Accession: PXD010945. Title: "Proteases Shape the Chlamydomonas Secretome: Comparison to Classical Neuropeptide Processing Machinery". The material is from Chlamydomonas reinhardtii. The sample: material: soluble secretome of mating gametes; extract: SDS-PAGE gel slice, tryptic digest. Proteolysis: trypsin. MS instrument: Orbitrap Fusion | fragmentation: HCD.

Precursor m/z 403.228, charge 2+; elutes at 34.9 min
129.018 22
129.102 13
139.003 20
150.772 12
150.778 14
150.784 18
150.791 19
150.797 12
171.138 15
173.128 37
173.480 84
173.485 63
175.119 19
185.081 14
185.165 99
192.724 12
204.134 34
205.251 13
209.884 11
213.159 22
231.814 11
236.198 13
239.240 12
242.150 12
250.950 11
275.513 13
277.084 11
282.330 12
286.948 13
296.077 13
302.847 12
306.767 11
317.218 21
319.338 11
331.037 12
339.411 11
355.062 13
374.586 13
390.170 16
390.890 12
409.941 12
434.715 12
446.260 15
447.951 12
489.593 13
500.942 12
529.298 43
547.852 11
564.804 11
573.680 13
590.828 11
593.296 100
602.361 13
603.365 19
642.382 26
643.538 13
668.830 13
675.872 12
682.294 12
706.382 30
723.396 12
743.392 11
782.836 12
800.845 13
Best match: VIM(+15.99)ELGK
Confidence: 99%
PTMs: oxidation on M3; Cleavages seen: 5 of 6; Protein match: Uncharacterized protein (CHLRE_12g484200v5, A8JHU6); Position in protein: 190-196; Taxon: Chlamydomonas reinhardtii; Measured neutral mass: 804.441 Da; Residues the ladder does not order: G6-K7
Ion assignments: 129.10 (y1-H2O) | 185.17 (a2) | 204.13 (y2) | 213.16 (b2) | 317.22 (y3) | 390.17 (internal IM(+15.99)E) | 446.26 (y4) | 529.30 (y5-CH4SO) | 593.30 (y5) | 642.38 (y6-CH4SO) | 706.38 (y6)